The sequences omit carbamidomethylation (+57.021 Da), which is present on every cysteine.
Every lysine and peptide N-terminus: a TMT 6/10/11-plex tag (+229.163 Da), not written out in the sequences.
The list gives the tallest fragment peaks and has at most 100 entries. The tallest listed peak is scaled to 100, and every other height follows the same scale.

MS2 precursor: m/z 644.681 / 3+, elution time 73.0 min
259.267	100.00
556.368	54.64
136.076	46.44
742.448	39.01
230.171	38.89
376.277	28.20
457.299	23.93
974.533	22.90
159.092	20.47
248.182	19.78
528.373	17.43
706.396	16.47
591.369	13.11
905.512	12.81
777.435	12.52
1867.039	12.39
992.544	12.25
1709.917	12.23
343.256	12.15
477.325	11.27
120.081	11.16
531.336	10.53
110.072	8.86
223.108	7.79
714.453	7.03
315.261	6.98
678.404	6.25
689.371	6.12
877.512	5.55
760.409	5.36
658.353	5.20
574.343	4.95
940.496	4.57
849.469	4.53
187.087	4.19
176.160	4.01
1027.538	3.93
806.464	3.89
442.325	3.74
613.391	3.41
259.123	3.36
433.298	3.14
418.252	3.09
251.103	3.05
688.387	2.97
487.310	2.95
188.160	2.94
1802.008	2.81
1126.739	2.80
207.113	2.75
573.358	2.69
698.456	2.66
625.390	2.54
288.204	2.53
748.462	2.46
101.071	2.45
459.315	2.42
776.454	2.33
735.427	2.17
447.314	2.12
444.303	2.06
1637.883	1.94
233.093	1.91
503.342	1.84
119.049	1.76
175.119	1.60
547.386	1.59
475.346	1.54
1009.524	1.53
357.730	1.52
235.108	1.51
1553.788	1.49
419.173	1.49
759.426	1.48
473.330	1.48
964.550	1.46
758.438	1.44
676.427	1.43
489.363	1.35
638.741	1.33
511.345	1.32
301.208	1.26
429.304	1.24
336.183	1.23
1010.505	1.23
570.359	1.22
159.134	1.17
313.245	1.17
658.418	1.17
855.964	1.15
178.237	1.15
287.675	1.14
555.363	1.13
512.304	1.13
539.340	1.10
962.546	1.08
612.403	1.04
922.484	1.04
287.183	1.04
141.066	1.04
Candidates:
#1 INVWYSYADNTK (0.99)
Modified residues: only the fixed ones
Elemental formula: C84[13C]8H136N18[15N]2O25
Theoretical neutral mass: 1931.0195 Da
Share of listed intensity explained: 61%
Bond coverage: 11 of 11
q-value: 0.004
Taxon: Bacillus subtilis
Measured neutral mass: 1931.021 Da
Ions assigned:
136.076	Y immonium
159.092	W immonium
207.113	internal-YA-CO
223.108	internal-YS-CO
230.171	intact tag
233.093	internal-YS-H2O
235.108	internal-YA
251.103	internal-YS
287.183	y3-H2O^2
287.675	y3-NH3^2
315.261	a1
343.256	b1
376.277	y1
429.304	a2
457.299	b2
459.315	y2-H2O
477.325	y2
528.373	a3
539.340	b3-NH3
556.368	b3
573.358	y3-H2O
574.343	y3-NH3
591.369	y3
688.387	y4-H2O
689.371	y4-NH3
706.396	y4
714.453	a4
742.448	b4
759.426	y5-H2O
760.409	y5-NH3
777.435	y5
877.512	a5
905.512	b5
922.484	y6-H2O
940.496	y6
964.550	a6
974.533	b6-H2O
992.544	b6
1009.524	y7-H2O
1010.505	y7-NH3
1027.538	y7

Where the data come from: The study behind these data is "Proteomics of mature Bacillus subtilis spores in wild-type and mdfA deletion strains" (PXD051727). Species sampled: Bacillus subtilis PY79. Experimental condition: strain: PY79; material: mature spores; extract: high pH reversed-phase peptide fraction; fraction: 6. The digestion used trypsin. Measured on Orbitrap Fusion.